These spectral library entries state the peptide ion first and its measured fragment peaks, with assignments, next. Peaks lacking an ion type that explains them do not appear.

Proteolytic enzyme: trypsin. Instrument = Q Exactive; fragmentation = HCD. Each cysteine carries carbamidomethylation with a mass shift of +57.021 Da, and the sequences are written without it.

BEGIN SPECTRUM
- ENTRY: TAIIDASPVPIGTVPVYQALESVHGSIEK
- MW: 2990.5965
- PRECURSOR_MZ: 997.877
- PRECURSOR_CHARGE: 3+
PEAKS
211.144 | 10 int. PI
227.176 | 8 int. II
268.166 | 8 b3-H2O
286.176 | 40 b3
342.202 | 11 int. IID
468.283 | 21 int. PIGTV
514.292 | 8 b5
533.294 | 10 y5
585.324 | 10 b6
654.346 | 8 b7-H2O
670.354 | 12 y6
672.360 | 14 b7
828.934 | 15 y15++
856.454 | 10 y8
957.506 | 9 y18++
985.499 | 11 y9
1053.570 | 10 y20-H2O++
1062.573 | 100 y20++
1160.633 | 49 y22++
1169.608 | 14 y11
1204.153 | 21 y23++
1239.677 | 8 y24++
1297.680 | 18 y12
1460.739 | 8 y13
1656.863 | 78 y15
1913.996 | 9 y18
2124.142 | 9 y20
END SPECTRUM
ID confidence: 0.99

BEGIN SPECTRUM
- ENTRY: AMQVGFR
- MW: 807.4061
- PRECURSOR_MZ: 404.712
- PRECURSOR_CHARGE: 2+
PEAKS
72.082 | 100 Imm-V
84.045 | 28 Imm-Q-NH3
101.072 | 34 Imm-Q
120.081 | 32 Imm-F
175.090 | 51 a2
175.119 | 61 y1
379.210 | 32 y3
478.279 | 31 y4
606.337 | 45 y5
END SPECTRUM
ID confidence: 0.98

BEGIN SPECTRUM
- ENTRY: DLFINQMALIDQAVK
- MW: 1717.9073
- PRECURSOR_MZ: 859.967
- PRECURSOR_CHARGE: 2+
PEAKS
120.081 | 80 Imm-F
129.102 | 13 y1-H2O
147.113 | 23 y1
201.123 | 45 a2
229.118 | 81 b2
233.165 | 21 int. LF-CO
243.110 | 14 int. NQ
261.160 | 14 int. LF
376.187 | 100 b3
445.278 | 18 y4
489.273 | 11 b4
560.305 | 56 y5
673.391 | 30 y6
786.476 | 31 y7
857.511 | 55 y8
988.547 | 57 y9
1099.583 | 12 y10-NH3
1116.608 | 24 y10
1213.624 | 12 y11-NH3
1230.652 | 74 y11
1343.739 | 22 y12
END SPECTRUM
ID confidence: 0.99